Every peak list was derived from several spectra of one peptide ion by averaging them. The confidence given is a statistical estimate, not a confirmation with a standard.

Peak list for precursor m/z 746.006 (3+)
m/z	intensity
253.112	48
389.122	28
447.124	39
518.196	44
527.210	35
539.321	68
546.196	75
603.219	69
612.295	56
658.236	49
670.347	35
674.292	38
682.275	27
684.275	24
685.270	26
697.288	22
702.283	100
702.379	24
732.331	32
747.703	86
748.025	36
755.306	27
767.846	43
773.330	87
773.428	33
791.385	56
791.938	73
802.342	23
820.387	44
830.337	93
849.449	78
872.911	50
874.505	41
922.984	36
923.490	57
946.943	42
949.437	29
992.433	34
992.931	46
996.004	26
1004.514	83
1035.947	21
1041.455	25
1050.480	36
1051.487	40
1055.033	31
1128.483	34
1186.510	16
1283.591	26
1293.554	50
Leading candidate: SEDDVGVAGLGGETEAHPYVSF
Probability correct: 99%
Alternative assignments: none close
Modifications: none; Formula: C97H142N24O37; Backbone bonds with an ion: 13 of 21; Residues the ladder does not order: S1-D4, G11-E13, A16-H17, P18-V20
Annotated peaks: y2+ = 253.112, y5+ = 612.295, y7+ = 820.387, y8+ = 949.437, y9+ = 1050.480, y12+ = 1293.554, y14++ = 732.331, y15++ = 767.846, b4+ = 447.124, b5+ = 546.196, b6+ = 603.219, b7+ = 702.283, b8+ = 773.330, b9+ = 830.337, b13+ = 1186.510, b20++ = 992.433, b21++ = 1035.947, b7-H2O+ = 684.275, b8-H2O+ = 755.306, a5+ = 518.196, a7+ = 674.292, a9+ = 802.342, b20++ 13C = 992.931, y9+ 13C = 1051.487

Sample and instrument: Derived from Zea mays. The data were collected using CID fragmentation.